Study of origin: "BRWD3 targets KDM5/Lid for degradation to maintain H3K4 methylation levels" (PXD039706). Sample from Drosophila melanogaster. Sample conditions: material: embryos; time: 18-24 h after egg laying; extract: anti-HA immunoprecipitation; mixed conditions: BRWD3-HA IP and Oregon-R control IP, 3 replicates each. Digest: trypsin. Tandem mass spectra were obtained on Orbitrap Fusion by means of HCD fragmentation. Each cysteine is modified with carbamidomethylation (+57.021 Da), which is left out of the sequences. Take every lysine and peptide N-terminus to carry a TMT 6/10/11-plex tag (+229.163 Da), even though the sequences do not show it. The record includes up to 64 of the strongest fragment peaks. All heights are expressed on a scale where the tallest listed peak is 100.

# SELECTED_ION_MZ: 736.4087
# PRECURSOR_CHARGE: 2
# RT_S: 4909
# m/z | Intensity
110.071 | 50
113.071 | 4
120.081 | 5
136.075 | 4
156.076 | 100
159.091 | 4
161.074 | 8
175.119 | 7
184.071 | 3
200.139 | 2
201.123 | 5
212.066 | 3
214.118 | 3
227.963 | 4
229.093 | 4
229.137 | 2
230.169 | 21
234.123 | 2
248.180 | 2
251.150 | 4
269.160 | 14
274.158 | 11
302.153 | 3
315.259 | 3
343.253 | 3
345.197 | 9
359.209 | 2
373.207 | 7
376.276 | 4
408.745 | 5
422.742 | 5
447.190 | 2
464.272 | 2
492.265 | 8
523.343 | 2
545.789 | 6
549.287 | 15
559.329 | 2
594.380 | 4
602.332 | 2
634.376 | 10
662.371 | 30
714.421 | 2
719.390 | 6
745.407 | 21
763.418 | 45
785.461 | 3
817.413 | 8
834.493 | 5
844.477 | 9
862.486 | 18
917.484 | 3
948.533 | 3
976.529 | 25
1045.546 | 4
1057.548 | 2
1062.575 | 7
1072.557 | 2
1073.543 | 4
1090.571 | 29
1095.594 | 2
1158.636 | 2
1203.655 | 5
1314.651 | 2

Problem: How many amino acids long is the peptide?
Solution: A total of 11 residues.

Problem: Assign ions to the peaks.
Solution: 156.076 is y1 +H, 269.160 is y2 +L, 345.197 is b1 +D, 492.265 is b2 +F, 549.287 is b3 +G, 662.371 is b4 +L, 763.418 is b5 +T, 862.486 is b6 +V, 976.529 is b7 +N, 1090.571 is b8 +N, 1203.655 is b9 +L, 251.150 is y2-H2O, 745.407 is b5-H2O, 844.477 is b6-H2O, 1072.557 is b8-H2O, 1073.543 is b8-NH3, 464.272 is a2, 634.376 is a4, 834.493 is a6, 948.533 is a7, 1062.575 is a8, 201.123 is int. TV, 214.118 is int. VN, 229.093 is int. NN, 110.071 is H immonium, 120.081 is F immonium, 230.169 is whole tag

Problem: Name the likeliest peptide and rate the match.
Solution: DFGLTVNNLLH (confidence 0.99)

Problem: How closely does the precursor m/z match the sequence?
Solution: By calculation the m/z is 736.4090, which means an error of -0.4 ppm.

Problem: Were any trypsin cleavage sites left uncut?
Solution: None.

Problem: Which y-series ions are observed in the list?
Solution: y1 and y2.